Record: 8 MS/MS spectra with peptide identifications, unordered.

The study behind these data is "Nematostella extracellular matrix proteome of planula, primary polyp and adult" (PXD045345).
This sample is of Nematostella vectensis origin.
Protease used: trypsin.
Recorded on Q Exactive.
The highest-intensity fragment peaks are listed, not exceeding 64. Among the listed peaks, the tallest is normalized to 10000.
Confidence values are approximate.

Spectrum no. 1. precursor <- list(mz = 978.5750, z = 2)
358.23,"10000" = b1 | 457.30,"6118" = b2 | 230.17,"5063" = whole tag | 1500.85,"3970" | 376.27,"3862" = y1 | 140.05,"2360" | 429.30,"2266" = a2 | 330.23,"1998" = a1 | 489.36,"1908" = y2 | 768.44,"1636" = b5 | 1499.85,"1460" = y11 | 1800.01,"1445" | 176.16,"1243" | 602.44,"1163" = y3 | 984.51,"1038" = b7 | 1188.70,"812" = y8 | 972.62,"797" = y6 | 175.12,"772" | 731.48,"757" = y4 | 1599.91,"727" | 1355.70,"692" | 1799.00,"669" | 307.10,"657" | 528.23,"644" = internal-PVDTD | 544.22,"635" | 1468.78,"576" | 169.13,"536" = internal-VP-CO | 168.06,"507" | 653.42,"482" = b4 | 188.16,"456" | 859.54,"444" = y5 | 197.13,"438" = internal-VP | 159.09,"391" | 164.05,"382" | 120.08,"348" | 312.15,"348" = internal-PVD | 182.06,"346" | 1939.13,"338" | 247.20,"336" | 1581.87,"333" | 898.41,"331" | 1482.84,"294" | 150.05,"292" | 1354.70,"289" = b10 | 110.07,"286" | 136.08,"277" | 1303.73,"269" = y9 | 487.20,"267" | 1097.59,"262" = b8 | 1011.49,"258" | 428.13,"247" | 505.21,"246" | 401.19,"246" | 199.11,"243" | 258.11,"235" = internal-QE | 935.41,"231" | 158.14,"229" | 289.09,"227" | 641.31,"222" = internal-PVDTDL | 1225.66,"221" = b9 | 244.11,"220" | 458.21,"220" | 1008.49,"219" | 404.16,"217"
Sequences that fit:
* (tmt)-QVPVDTDLQEIIK(tmt) (confidence 99%)
Modified residues: a TMT 6/10/11-plex tag on the N-terminus and a TMT 6/10/11-plex tag on K13; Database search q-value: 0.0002; Protein's organism: Nematostella vectensis

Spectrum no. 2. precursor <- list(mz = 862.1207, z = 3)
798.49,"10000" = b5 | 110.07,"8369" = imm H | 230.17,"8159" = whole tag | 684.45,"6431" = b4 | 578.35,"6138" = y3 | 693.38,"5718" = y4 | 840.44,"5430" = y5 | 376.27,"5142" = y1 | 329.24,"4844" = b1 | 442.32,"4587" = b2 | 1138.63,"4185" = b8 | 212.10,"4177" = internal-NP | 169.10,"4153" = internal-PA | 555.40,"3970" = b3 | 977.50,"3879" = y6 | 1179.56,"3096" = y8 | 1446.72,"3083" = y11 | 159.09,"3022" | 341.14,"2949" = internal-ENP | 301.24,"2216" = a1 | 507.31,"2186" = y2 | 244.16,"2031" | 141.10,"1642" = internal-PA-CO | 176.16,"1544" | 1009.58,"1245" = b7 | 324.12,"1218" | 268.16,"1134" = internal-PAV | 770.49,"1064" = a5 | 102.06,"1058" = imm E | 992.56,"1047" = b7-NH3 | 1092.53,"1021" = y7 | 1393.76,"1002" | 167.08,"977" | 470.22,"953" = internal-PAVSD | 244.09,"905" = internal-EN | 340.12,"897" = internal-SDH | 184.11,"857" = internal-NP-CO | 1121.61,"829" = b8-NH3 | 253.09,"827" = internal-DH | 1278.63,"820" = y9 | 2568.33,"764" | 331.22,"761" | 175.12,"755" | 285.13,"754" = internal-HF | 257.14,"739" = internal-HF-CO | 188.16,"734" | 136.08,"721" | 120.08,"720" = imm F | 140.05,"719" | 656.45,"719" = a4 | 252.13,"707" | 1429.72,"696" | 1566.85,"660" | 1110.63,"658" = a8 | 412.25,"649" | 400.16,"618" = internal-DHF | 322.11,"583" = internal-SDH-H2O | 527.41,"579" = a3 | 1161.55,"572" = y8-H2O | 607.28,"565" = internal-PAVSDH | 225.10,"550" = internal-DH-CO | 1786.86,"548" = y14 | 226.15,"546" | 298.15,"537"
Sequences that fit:
* (tmt)-VLLENPNEPAVSDHFDAMK(tmt) (confidence 99%)
Modified residues: a TMT 6/10/11-plex tag on the N-terminus and a TMT 6/10/11-plex tag on K19; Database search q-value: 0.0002; Protein's organism: Nematostella vectensis

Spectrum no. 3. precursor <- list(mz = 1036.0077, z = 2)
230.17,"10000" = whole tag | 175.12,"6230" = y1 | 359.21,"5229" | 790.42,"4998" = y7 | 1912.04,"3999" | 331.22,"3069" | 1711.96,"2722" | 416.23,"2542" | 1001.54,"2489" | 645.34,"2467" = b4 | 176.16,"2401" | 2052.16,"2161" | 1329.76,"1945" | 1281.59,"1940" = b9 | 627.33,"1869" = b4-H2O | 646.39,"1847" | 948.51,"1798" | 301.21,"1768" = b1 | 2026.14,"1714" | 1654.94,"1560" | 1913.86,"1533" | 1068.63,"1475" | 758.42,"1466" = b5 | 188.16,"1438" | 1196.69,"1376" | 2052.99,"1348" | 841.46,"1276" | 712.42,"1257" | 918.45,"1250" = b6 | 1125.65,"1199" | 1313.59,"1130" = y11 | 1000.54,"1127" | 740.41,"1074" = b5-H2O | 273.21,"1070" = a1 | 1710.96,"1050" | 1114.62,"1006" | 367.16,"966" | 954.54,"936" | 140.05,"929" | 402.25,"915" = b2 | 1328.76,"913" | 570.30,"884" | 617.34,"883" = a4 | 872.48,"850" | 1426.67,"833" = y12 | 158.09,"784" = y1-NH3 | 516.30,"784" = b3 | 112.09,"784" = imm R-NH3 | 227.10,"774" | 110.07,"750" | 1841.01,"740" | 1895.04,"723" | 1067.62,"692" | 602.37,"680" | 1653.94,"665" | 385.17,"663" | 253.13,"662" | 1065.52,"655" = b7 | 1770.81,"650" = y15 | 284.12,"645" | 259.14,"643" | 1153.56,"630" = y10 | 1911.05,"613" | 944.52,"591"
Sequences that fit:
* (tmt)-ATNELC(cam)FTDAGTWSIR (confidence 99%)
Modified residues: a TMT 6/10/11-plex tag on the N-terminus and carbamidomethylation on C6; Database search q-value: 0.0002

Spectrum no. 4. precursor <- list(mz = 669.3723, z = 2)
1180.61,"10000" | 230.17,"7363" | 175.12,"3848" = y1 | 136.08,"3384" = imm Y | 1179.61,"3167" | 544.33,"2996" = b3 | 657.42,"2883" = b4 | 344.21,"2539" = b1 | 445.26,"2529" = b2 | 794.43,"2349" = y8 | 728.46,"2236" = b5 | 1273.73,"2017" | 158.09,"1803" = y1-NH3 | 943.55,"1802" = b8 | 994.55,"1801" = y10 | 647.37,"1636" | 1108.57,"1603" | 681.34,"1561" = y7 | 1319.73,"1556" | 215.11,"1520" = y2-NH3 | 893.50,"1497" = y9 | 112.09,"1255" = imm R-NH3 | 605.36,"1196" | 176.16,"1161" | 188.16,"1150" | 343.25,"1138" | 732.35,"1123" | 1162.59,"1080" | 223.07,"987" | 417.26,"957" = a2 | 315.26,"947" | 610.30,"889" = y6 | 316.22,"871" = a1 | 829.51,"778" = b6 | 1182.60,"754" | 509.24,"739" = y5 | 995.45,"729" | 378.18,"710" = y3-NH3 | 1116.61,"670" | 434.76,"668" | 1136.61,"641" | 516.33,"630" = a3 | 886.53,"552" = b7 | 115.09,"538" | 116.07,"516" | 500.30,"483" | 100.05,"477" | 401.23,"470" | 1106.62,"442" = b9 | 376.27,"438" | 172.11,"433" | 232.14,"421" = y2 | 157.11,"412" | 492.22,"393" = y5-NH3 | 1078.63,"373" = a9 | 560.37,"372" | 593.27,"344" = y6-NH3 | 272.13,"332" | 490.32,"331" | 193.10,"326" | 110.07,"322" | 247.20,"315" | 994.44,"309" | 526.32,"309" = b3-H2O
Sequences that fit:
* (tmt)-NTVLATGGYGR (confidence 99%)
Modified residues: a TMT 6/10/11-plex tag on the N-terminus; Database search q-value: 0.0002; Protein's organism: Nematostella vectensis

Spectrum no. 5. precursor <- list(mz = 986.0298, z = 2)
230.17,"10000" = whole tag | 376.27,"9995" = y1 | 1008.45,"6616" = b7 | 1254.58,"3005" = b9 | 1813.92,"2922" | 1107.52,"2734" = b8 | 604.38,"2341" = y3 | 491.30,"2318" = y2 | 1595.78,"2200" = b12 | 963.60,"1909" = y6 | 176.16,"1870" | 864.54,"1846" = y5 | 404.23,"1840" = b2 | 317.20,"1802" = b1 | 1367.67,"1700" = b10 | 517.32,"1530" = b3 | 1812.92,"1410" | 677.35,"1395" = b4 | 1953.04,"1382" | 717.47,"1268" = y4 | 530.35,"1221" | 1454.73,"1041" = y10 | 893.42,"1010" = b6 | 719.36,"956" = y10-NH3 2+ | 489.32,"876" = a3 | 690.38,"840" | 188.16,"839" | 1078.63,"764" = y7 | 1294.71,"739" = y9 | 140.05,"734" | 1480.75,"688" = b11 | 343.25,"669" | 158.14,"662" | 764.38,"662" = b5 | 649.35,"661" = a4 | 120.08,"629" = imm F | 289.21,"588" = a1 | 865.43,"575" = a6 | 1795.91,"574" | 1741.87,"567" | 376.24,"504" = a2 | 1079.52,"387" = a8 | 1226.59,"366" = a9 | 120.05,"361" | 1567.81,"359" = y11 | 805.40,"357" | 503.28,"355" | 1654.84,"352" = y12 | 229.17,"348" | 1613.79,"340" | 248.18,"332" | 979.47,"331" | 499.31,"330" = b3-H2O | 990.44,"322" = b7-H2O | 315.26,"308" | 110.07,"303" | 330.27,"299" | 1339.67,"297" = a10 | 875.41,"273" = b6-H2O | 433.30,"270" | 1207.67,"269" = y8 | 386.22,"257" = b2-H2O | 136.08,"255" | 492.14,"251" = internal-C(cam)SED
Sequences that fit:
* (tmt)-SSLC(cam)SEDVFILDK(tmt) (confidence 99%)
Modified residues: a TMT 6/10/11-plex tag on the N-terminus, carbamidomethylation on C4 and a TMT 6/10/11-plex tag on K13; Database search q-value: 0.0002; Protein's organism: Nematostella vectensis

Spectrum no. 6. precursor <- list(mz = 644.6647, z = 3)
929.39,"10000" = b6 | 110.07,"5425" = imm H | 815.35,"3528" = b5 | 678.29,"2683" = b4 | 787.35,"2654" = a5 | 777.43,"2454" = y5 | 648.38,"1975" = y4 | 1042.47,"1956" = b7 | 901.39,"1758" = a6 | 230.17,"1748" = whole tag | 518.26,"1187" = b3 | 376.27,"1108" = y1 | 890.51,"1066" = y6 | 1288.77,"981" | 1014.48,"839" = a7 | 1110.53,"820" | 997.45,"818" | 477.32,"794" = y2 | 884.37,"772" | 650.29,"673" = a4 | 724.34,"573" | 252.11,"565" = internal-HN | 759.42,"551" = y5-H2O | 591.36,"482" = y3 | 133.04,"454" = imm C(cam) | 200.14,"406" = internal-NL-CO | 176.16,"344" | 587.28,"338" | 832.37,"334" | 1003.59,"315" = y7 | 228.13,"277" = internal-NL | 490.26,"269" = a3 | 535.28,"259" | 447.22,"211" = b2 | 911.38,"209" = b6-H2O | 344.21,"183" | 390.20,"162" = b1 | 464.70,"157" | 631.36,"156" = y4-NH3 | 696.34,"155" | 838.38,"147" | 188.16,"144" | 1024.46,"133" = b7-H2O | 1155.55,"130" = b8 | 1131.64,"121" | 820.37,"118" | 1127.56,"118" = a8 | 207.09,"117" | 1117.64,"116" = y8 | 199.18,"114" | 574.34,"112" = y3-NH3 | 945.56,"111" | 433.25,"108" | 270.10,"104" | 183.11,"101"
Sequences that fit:
* (tmt)-C(cam)GAC(cam)HNLIEGNTK(tmt) (confidence 99%)
Modified residues: a TMT 6/10/11-plex tag on the N-terminus, carbamidomethylation on C1, carbamidomethylation on C4 and a TMT 6/10/11-plex tag on K13; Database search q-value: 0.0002; Protein's organism: Nematostella vectensis

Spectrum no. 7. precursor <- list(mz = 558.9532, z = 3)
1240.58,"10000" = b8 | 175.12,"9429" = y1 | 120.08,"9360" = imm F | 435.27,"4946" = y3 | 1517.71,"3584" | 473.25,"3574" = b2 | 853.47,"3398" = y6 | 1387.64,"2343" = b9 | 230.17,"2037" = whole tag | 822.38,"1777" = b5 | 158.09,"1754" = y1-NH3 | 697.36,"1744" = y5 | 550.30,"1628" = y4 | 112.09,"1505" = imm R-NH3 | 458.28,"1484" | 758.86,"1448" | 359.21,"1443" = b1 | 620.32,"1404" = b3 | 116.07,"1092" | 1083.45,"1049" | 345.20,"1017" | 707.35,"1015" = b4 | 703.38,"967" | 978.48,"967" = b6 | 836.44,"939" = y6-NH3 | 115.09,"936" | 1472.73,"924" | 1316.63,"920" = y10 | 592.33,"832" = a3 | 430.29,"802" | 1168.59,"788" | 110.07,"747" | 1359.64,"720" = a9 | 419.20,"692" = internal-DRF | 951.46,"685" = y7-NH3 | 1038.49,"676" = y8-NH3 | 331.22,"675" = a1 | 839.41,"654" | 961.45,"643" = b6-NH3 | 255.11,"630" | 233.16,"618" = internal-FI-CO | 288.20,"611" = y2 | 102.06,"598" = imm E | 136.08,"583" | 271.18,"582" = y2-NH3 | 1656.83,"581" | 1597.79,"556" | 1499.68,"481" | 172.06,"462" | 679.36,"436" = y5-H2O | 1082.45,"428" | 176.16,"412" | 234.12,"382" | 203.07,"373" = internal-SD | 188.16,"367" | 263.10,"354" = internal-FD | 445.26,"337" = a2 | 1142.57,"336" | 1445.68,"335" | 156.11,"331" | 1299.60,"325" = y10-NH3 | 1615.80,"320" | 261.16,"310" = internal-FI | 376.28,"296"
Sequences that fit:
* (tmt)-ENFSDRFDFIR (confidence 99%)
Modified residues: a TMT 6/10/11-plex tag on the N-terminus; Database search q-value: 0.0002

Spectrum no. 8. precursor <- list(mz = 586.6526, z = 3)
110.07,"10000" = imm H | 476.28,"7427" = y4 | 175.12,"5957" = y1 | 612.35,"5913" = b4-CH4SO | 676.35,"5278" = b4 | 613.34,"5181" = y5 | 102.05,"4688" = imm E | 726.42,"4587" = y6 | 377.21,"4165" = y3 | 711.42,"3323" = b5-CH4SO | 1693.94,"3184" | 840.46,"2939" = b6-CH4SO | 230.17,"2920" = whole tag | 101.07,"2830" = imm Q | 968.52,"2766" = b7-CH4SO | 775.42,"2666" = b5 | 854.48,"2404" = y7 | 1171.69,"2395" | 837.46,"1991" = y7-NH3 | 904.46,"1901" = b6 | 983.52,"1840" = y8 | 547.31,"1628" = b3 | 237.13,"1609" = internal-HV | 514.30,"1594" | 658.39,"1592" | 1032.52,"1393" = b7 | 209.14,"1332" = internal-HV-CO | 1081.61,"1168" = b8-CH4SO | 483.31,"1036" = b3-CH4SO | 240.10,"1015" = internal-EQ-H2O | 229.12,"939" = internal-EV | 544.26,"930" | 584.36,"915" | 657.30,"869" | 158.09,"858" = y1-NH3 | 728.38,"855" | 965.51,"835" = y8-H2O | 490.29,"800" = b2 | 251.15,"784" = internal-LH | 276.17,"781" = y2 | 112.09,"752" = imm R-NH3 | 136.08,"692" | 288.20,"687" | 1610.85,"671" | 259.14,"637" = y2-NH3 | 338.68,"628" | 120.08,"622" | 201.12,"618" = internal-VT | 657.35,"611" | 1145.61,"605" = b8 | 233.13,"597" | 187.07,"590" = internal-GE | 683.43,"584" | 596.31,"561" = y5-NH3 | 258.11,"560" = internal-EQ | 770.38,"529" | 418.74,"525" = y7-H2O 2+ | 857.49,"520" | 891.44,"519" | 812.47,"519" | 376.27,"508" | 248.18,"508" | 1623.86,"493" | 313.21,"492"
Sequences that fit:
* (tmt)-M(ox)LGEVEQLHVTTR (confidence 99%)
Modified residues: a TMT 6/10/11-plex tag on the N-terminus and oxidation on M1; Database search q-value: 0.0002; Protein's organism: Nematostella vectensis